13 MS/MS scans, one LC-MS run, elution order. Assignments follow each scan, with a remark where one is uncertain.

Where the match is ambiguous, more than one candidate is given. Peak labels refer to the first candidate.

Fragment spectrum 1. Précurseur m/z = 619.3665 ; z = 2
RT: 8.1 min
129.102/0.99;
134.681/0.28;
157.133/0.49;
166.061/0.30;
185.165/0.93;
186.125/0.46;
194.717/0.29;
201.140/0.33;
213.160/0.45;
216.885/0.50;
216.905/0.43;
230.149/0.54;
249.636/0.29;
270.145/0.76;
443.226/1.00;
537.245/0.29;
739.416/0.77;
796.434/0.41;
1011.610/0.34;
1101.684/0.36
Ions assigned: [(796.43, "y6+"), (230.15, "b2+ +KT")]
Best match: KTVLEILHER (about even, 50%); other (about even, 50%)

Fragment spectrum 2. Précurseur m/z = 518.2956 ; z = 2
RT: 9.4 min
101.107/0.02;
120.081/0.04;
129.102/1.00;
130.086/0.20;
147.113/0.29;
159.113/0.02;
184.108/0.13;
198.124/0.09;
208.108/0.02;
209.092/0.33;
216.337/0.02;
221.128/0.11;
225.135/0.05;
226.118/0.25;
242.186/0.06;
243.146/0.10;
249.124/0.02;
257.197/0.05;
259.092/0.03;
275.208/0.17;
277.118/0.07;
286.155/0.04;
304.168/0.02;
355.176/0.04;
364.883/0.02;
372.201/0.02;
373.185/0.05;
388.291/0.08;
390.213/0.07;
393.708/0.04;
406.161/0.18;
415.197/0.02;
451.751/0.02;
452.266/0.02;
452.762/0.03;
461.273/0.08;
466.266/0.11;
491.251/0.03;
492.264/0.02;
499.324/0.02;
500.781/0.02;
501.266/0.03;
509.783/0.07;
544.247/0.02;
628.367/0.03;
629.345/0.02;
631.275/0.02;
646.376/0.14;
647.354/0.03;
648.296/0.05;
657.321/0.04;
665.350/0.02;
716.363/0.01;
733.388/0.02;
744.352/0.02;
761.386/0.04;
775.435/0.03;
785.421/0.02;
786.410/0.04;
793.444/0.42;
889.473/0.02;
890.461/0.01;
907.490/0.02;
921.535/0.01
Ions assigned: [(147.11, "y1+ +K"), (275.21, "y2+ +K"), (388.29, "y3+ +I"), (646.38, "y5+ +EE"), (793.44, "y6+ +F"), (921.54, "y7+ +K"), (461.27, "y7++"), (243.15, "b2+ +NK"), (390.21, "b3+ +F"), (648.30, "b5+ +EE"), (761.39, "b6+ +I"), (889.47, "b7+ +K"), (129.10, "y1-H2O+"), (130.09, "y1-NH3+"), (257.20, "y2-H2O+"), (499.32, "y4-H2O+"), (628.37, "y5-H2O+"), (629.35, "y5-NH3+"), (775.44, "y6-H2O+"), (452.27, "y7-H2O++"), (452.76, "y7-NH3++"), (225.14, "b2-H2O+"), (226.12, "b2-NH3+"), (372.20, "b3-H2O+"), (373.19, "b3-NH3+"), (631.28, "b5-NH3+"), (744.35, "b6-NH3+"), (733.39, "a6+"), (509.78, "precursor-NH3++"), (242.19, "int(IK)"), (249.12, "int(FE-CO)"), (259.09, "int(EE)"), (277.12, "int(FE)"), (406.16, "int(FEE)"), (101.11, "immonium K"), (120.08, "immonium F")]
Best match: NKFEEIKK (highly likely, 95%)

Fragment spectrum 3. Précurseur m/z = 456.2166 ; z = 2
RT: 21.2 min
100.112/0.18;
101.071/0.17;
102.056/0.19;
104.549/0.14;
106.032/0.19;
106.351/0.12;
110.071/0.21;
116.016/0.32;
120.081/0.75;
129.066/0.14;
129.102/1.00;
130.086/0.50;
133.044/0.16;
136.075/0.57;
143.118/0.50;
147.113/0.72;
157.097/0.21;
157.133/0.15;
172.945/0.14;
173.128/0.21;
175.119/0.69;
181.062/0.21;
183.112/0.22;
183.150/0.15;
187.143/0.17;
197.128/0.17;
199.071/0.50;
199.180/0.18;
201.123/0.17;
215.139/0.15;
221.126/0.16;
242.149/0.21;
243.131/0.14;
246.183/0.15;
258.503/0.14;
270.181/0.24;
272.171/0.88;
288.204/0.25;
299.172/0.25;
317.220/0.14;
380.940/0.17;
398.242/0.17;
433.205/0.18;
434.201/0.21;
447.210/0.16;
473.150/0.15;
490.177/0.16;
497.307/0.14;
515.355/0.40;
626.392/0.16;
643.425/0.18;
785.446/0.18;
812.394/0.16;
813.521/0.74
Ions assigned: none
Best match: no confident match
Several fragments fit a peptide of similar m/z: VGLQVVAVK, charge 2, m/z 456.80; its peaks: y1+ 147.11, b2+ 157.10, y2+ 246.18, b3+ 270.18, y3+ 317.22, b4+ 398.24, b5+ 497.31, y5+ 515.36, y8+ 813.52

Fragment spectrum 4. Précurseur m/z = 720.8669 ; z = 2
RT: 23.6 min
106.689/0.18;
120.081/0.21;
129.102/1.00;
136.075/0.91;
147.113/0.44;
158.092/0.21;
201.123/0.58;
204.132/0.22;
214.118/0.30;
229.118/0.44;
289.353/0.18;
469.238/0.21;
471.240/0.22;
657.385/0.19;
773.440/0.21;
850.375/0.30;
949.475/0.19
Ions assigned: none
Best match: not identified

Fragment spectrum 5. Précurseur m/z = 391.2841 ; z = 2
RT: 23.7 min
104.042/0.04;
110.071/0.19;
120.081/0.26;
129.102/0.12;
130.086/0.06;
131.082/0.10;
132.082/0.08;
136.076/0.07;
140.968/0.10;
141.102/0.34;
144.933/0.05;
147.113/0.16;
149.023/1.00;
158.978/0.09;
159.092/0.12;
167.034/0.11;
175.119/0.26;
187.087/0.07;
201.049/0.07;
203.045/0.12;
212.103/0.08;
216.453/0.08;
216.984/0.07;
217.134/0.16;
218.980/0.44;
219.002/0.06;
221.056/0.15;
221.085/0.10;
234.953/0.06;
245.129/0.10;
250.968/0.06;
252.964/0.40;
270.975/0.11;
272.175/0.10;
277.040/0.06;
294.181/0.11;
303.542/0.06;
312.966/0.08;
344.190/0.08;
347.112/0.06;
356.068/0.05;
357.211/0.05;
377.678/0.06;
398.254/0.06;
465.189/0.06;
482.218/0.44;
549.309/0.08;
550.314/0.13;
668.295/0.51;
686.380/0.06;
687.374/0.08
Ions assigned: none
Best match: no confident match

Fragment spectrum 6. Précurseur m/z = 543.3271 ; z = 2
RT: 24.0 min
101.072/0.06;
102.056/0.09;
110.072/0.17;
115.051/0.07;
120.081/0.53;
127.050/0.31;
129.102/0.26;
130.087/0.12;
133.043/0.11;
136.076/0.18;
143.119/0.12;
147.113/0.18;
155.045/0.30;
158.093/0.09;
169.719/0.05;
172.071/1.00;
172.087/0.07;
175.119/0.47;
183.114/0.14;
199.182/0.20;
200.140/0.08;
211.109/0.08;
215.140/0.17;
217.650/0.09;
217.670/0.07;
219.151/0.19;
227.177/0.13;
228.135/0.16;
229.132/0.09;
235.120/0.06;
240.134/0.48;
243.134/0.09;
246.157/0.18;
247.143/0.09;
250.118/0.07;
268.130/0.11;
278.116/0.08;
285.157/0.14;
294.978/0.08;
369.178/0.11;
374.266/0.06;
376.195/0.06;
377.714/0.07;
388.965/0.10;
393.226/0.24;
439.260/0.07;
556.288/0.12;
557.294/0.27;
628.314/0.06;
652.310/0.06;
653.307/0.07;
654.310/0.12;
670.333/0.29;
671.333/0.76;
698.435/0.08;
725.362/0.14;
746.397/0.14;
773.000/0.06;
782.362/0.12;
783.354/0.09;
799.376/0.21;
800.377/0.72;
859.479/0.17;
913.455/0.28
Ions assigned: none
Best match: unidentified

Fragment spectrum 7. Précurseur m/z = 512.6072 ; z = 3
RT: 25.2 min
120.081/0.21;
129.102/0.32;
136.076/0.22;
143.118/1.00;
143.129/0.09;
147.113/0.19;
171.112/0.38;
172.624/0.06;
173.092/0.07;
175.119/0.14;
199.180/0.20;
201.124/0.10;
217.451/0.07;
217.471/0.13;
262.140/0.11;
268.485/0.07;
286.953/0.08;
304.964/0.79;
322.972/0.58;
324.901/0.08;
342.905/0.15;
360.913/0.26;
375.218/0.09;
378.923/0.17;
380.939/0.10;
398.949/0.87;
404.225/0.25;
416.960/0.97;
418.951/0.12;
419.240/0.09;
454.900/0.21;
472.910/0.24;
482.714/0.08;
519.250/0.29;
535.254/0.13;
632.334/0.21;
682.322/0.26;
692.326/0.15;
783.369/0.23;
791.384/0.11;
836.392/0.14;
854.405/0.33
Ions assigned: [(175.12, "y1+ +R"), (404.23, "y4+ +TAG"), (519.25, "y5+ +D"), (632.33, "y6+ +I"), (692.33, "b6+"), (791.38, "b7+ +V"), (136.08, "immonium Y")]
Best match: KEGYDVVLIDTAGR (highly likely, 90%)
Apparently also in the isolation window: GLATFC(cam)LDK, charge 2, m/z 512.76; its peaks: y1+ 147.11, b2+ 171.11, y2+ 262.14, y4+ 535.25, y5+ 682.32, y6+ 783.37, y7+ 854.41

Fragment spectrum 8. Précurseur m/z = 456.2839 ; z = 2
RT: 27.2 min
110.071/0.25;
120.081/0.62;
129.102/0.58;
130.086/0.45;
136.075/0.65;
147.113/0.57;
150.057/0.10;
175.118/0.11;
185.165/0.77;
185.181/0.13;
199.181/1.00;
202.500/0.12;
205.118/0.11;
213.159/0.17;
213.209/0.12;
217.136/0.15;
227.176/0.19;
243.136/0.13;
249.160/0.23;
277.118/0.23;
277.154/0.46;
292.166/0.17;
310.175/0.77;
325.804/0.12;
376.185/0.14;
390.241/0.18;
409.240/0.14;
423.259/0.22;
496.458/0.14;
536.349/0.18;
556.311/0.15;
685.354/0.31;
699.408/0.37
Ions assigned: [(147.11, "y1+ +K"), (310.18, "y2+ +Y"), (423.26, "y3+ +L"), (536.35, "y4+ +I"), (699.41, "y5+ +Y"), (213.16, "b2+ +VL"), (129.10, "y1-H2O+"), (130.09, "y1-NH3+"), (292.17, "y2-H2O+"), (185.17, "a2+"), (199.18, "int(IL-CO)"), (227.18, "int(IL)"), (249.16, "int(LY-CO)"), (277.15, "int(LY)"), (390.24, "int(LYI)"), (136.08, "immonium Y")]
Best match: VLYILYK (highly likely, 90%)

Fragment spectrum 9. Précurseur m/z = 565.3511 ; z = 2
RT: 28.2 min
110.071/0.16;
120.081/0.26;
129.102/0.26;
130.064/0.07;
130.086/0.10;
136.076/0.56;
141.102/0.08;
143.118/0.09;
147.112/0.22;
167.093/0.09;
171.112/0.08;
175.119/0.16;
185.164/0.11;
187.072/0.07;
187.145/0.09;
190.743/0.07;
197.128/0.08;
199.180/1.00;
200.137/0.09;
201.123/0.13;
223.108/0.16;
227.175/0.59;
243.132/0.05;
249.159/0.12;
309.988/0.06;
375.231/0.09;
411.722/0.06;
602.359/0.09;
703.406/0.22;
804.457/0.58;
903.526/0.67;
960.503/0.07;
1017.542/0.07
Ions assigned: [(175.12, "y1+ +R"), (375.23, "y3+ +LS"), (602.36, "y5+ +NL"), (703.41, "y6+ +T"), (804.46, "y7+ +T"), (903.53, "y8+ +V"), (227.18, "b2+ +IL"), (199.18, "a2+"), (201.12, "int(VT)")]
Best match: ILVTTNLLSR (almost certain, 98%)

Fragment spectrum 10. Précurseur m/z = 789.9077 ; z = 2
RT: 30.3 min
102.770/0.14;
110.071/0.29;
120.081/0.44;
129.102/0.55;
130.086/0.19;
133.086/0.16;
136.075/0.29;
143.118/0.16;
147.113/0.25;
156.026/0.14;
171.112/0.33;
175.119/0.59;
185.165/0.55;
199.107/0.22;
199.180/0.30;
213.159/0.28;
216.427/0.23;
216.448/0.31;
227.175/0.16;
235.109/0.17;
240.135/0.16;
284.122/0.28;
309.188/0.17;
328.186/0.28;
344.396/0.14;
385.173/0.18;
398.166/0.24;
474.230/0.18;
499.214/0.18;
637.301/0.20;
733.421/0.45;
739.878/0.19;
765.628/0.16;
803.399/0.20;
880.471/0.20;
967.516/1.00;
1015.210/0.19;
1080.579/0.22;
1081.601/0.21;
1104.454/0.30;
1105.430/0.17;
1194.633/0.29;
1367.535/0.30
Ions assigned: [(175.12, "y1+ +R"), (733.42, "y7+"), (967.52, "y9+ +SF"), (1194.63, "y11+ +NI"), (199.11, "b2+ +TP"), (385.17, "b4+ +GE"), (499.21, "b5+ +N"), (171.11, "a2+"), (284.12, "int(PGE)"), (398.17, "int(PGEN)"), (120.08, "immonium F")]
Best match: TPGENISFGSTILSR (more likely than not, 75%); other (less likely, 25%)

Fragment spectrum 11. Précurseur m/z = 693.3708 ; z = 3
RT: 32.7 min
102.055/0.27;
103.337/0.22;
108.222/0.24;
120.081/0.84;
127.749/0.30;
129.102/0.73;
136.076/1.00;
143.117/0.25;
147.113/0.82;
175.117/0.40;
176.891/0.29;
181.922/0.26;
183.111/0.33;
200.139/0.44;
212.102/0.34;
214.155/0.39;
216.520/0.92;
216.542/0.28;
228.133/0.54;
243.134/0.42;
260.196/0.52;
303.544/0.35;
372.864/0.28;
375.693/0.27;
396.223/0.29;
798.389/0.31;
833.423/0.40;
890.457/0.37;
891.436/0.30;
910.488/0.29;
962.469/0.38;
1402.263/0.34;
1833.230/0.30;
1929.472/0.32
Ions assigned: none
Best match: none found

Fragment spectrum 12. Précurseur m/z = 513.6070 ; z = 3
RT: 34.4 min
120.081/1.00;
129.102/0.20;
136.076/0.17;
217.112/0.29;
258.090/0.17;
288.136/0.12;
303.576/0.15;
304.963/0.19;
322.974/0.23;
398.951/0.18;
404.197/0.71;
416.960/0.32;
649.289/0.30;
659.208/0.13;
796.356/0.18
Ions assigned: [(404.20, "y3+ +PC(cam)K"), (649.29, "b5+"), (796.36, "b6+ +F"), (129.10, "y1-H2O+"), (258.09, "int(PC(cam))"), (120.08, "immonium F")]
Best match: REESFFLLIPC(cam)K (more likely than not, 80%); other (less likely, 20%)

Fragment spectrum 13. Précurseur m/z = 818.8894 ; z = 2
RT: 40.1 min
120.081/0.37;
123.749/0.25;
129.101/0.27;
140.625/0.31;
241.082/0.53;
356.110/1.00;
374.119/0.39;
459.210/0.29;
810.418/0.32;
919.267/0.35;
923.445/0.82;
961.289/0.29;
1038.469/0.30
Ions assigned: [(923.45, "y7+"), (374.12, "b3+ +EED"), (129.10, "y1-H2O+"), (241.08, "b2-H2O+"), (356.11, "b3-H2O+"), (120.08, "immonium F")]
Best match: EEDLINPVC(cam)FLC(cam)K (about even, 60%); other (about even, 40%)

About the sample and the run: In terms of species, the sample is from Anncaliia algerae. The study sought new polar tube proteins of the microsporidian Anncaliia algerae. Polar tubes were purified from germinated spores, and their proteins were extracted in three ways (total extract, SDS extract, and sequential SDS then DTT extract) and identified by LC-MS/MS. Sample conditions: material: purified polar tubes from germinated spores; extract: total extract: 2.5% SDS with 100 mM DTT. Digested with trypsin. Recorded with HCD fragmentation (instrument: Q Exactive HF).